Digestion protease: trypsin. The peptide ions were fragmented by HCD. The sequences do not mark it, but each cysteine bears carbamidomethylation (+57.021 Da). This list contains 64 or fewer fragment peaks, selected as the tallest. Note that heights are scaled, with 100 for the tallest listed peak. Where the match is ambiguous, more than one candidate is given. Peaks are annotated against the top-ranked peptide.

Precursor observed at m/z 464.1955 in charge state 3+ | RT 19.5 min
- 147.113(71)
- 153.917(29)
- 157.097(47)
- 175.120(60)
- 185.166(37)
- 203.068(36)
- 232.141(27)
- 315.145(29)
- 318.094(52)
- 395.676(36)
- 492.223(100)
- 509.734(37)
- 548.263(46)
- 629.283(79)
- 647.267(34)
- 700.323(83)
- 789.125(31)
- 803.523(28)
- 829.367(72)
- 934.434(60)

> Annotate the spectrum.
{"y1+": 175.12, "y2+": 232.14, "y4+": 492.22, "y5+": 629.28, "y5++": 315.15, "y6+": 700.32, "y7+": 829.37, "y11++": 647.27, "a2+": 157.10, "internal-SD": 203.07, "internal-SDD": 318.09}

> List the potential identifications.
PSDDFEAHMEGR
Confidence in the match: 0.99
Lower-ranked matches: n/a

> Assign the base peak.
The peak at m/z 492.223 is y4+: the last 4 residues (MEGR), charge 1+.

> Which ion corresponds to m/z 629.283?
The peak at m/z 629.283 belongs to y5+, i.e. the last 5 residues (HMEGR), charge 1+.